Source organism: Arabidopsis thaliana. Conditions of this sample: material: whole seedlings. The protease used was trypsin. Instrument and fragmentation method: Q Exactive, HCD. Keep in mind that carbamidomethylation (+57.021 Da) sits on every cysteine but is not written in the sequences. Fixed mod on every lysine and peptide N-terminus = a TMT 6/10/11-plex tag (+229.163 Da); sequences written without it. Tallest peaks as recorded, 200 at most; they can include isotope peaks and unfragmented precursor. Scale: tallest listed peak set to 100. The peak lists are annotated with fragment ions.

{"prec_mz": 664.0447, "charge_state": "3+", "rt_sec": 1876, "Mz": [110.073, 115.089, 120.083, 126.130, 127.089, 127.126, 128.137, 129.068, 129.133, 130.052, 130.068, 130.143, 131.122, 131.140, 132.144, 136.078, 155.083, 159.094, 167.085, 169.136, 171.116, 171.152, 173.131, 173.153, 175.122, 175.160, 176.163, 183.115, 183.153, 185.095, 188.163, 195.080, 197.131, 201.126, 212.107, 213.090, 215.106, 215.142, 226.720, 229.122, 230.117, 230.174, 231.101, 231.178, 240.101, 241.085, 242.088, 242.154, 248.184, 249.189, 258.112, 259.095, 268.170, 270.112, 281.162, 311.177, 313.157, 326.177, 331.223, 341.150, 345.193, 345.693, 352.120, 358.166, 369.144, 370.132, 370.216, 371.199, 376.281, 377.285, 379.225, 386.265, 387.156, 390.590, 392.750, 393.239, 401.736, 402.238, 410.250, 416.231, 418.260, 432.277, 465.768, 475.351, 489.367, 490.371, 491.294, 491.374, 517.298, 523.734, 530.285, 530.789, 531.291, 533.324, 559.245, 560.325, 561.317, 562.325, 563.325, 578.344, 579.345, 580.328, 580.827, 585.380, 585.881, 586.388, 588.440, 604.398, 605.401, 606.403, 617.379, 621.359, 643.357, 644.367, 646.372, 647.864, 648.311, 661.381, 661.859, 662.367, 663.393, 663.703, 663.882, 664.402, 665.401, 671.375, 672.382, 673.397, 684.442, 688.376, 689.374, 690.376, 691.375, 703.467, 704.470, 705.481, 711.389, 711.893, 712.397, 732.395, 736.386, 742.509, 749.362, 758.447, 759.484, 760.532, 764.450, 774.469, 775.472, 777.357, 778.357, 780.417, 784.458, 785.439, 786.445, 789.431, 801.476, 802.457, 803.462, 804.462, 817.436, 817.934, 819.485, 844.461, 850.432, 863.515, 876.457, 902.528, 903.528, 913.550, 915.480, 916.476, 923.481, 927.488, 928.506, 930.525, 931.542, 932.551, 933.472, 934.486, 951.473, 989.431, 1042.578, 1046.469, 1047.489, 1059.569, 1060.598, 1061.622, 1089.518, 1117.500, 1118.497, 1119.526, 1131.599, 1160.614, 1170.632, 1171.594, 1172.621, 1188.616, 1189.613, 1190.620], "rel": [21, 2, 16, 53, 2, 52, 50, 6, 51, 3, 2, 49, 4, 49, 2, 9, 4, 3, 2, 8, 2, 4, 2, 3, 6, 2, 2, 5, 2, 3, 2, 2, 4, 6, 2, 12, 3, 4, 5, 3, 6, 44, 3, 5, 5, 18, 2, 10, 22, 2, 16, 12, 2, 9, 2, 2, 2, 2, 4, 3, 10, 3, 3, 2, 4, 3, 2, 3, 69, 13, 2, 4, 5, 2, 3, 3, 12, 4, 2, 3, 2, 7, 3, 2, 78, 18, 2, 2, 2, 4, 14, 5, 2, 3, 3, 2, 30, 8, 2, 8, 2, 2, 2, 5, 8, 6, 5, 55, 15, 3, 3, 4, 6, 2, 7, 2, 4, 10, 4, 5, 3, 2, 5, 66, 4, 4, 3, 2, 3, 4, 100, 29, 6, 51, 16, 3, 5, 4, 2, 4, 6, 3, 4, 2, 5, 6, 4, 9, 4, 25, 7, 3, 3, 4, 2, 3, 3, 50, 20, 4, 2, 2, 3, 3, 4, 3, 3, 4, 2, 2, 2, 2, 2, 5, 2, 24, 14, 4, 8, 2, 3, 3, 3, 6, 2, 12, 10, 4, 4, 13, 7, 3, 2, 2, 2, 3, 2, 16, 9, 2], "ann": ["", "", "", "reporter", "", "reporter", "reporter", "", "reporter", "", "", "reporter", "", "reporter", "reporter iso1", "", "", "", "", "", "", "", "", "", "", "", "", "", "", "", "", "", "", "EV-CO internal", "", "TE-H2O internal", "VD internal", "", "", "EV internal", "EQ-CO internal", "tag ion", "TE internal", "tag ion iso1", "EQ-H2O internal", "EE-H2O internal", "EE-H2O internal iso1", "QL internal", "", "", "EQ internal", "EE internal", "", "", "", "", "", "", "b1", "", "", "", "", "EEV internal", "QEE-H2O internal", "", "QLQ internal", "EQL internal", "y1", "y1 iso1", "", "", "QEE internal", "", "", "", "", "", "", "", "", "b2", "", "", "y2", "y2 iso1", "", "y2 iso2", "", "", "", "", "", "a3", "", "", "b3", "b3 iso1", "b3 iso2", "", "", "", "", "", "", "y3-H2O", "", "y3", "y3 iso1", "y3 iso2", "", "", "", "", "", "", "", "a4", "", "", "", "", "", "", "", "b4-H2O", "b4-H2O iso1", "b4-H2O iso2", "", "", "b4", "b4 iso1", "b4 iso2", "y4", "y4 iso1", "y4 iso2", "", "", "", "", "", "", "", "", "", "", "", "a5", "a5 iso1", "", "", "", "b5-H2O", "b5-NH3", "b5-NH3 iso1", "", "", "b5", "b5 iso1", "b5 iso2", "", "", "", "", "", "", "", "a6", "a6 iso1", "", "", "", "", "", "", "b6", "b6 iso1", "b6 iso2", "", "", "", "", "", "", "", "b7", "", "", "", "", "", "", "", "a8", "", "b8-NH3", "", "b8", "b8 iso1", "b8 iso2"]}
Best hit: TTEQLQEEVVDLK
Chance of being right: 99%
Runners-up: nothing close
Modified residues: only the fixed ones; Molecular formula: C81[13C]8H150N18[15N]2O30; Precursor mass error: +4.4 ppm; Intensity explained: 66%; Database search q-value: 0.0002; Measured neutral mass: 1989.112 Da; Order taken from the database: none